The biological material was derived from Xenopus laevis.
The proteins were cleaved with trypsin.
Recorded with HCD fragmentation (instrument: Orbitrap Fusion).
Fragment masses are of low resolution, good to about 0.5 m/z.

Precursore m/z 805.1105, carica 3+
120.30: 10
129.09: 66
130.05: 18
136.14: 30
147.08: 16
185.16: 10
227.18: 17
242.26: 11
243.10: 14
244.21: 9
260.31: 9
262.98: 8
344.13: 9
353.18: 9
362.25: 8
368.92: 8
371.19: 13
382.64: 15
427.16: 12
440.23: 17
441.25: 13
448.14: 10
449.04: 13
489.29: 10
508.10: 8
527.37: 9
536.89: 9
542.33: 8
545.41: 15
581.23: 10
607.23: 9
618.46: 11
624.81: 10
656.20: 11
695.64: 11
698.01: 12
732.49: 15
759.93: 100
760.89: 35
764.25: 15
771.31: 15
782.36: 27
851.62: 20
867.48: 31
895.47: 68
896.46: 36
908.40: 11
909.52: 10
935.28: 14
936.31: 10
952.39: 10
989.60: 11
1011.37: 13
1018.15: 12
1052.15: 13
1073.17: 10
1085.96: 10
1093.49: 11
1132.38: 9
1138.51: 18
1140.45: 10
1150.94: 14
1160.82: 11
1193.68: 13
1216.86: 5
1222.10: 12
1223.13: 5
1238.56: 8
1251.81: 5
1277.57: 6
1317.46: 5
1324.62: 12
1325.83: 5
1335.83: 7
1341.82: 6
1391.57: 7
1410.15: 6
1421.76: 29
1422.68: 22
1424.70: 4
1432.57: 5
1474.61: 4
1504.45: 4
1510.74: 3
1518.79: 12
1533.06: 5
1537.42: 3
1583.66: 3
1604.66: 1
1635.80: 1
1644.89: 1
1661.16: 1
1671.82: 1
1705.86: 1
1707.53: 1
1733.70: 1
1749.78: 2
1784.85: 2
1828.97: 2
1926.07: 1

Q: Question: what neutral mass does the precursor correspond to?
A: The m/z less the proton mass (1.00728), all multiplied by 3, is 2412.310 Da.

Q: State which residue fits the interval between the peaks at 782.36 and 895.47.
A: Measured gap 113.11 versus residue mass 113.08: a match to leucine or isoleucine (L/I).

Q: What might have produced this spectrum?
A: IEGRPGATLPPMDFSILETKLK
Probability correct: 99%
Other candidates: none in contention

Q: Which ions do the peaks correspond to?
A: 759.93 -> y13++, 895.47 -> b9, 129.09 -> y1-H2O, 896.46 -> b9 isotope, 867.48 -> y15++, 1421.76 -> y12, 782.36 -> b8, 1422.68 -> y12 isotope, 147.08 -> y1, 545.41 -> b11++, 243.10 -> b2, 1150.94 -> y21++, 1193.68 -> y10, 371.19 -> y3-NH3, 1324.62 -> y11, 1518.79 -> y13, 618.46 -> y5, 448.14 -> b9++, 489.29 -> y4, 1085.96 -> y20++, 260.31 -> y2, 1335.83 -> b13

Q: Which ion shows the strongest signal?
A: m/z 759.93 is assigned as y13++, that is, the last 13 residues (PPMDFSILETKLK), charge 2+.

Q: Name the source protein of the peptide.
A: Pyruvate carboxylase (LOC108715122, A0A1L8GCZ4), residues 974 to 995.

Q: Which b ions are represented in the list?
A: b2, b8, b9, b11 and b13.